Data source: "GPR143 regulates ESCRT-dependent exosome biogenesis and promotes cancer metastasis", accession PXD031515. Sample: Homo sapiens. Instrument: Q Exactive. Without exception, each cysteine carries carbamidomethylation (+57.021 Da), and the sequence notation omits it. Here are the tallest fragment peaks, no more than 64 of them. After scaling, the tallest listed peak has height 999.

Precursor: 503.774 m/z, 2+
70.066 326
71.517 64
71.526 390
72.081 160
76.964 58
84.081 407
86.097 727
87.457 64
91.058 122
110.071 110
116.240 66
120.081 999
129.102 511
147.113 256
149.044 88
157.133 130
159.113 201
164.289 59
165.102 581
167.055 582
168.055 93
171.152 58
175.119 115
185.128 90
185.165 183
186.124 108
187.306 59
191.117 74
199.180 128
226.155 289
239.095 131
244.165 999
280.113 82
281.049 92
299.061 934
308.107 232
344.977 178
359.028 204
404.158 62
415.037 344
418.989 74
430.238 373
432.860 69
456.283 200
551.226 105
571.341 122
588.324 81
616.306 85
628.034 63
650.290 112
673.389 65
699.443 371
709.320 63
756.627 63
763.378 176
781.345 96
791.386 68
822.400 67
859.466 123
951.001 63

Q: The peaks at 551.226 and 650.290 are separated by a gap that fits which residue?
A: The gap is 99.064, which matches valine (V), residue mass 99.068.

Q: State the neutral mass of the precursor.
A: Take the m/z, subtract 1.00728, multiply what remains by 2, and you get 1005.533 Da.

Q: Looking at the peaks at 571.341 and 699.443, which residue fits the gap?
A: It works out to 128.102, which fits lysine (K) (residue mass 128.095).

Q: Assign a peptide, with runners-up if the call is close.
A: FCKDVLPK, high, 99%

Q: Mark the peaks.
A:
mz,ion
147.113,y1
244.165,y2
571.341,y5
699.443,y6
859.466,y7
430.238,y7++
308.107,b2
551.226,b4
650.290,b5
763.378,b6
129.102,y1-H2O
226.155,y2-H2O
280.113,a2
404.158,internal CKD
456.283,internal KDVL
70.066,imm P
72.081,imm V
84.081,imm K-NH3
86.097,imm L/I
120.081,imm F

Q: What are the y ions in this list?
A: y1, y2, y5, y6 and y7.

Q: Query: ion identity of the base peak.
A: That peak, m/z 120.081, is imm F: the immonium ion of phenylalanine.

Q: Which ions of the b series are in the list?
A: b2, b4, b5 and b6.

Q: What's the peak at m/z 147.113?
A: What appears at m/z 147.113 is y1, namely the last residue (K), charge 1+.